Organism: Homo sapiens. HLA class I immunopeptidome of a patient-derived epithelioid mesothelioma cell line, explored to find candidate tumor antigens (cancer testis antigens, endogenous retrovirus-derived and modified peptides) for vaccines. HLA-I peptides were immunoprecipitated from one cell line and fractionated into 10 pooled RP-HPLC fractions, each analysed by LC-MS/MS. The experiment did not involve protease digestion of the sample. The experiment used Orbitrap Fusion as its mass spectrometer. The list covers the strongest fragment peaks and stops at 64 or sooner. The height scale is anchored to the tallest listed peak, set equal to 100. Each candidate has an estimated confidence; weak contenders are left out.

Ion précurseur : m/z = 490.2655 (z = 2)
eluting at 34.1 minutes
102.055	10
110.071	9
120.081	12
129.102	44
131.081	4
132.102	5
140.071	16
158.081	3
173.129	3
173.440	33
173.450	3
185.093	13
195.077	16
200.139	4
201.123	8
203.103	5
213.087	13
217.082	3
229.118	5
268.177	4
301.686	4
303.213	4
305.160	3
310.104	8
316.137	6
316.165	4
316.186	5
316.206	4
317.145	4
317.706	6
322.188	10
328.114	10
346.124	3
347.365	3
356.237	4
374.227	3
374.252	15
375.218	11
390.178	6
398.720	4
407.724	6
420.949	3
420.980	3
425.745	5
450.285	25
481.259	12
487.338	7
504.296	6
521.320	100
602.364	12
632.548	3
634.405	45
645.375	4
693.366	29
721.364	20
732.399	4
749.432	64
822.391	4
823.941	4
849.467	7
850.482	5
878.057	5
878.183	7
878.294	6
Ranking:
1) ETDLAKRF (prob. 0.99)
PTMs: none | Error: +3.1 ppm | Explained intensity: 53% | Bonds covered: 7 of 7 | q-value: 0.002 | Source protein: Protein disulfide-isomerase A4 (PDIA4, P13667) | Location: 240-247 | Measured neutral mass: 978.516 Da | Order not fixed by the main ion series: none
Matched peaks: 102.055 [a1], 120.081 [imm. F], 200.139 [internal-AK], 201.123 [internal-DL-CO], 203.103 [a2], 213.087 [b2-H2O], 217.082 [internal-TD], 229.118 [internal-DL], 305.160 [y2-NH3], 317.706 [y5++], 322.188 [y2], 328.114 [b3-H2O], 346.124 [b3], 375.218 [y6++], 398.720 [b7-H2O++], 407.724 [b7++], 425.745 [y7++], 450.285 [y3], 481.259 [parent-H2O++], 504.296 [y4-NH3], 521.320 [y4], 634.405 [y5], 732.399 [y6-NH3], 749.432 [y6], 850.482 [y7]